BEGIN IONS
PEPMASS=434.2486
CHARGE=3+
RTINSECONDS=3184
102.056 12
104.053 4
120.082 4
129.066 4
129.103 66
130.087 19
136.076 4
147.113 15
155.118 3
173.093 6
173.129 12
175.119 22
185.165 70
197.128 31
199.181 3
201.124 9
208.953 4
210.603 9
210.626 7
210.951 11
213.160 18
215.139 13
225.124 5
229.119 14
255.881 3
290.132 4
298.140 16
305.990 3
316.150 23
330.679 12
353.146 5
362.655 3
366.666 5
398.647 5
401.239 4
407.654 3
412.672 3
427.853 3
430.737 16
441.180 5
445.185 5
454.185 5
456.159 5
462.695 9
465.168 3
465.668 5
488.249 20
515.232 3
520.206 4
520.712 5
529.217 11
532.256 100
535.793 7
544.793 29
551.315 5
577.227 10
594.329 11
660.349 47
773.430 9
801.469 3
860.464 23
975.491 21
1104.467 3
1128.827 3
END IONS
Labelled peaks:
mz,ion
532.256,y4
185.165,a2
660.349,y5
544.793,y9^2
860.464,y7
316.150,LDS internal
175.119,y1
975.491,y8
488.249,y8^2
213.160,b2
430.737,y7^2
298.140,LDS-H2O internal
229.119,LD internal
330.679,y5^2
102.056,Imm-E
173.129,SI-CO internal
594.329,y10^2
201.124,SI internal
773.430,y6
535.793,y9-H2O^2
104.053,Imm-M
515.232,y4-NH3
Peptide matches:
1) IVLDSIKPMER - confident, 99%
Matched intensity: 61%
Backbone bonds with an ion: 8 of 10
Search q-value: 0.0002
Neutral mass: 1299.724 Da
Order not shown by the fragments: P8-E10

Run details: The biological source of the sample is Clostridioides difficile 630. The sample: strain: 630; material: spores; extract: total spore proteins, urea 8 M. The protease used was trypsin. Instrument used: Q Exactive HF. Fragmentation used: HCD.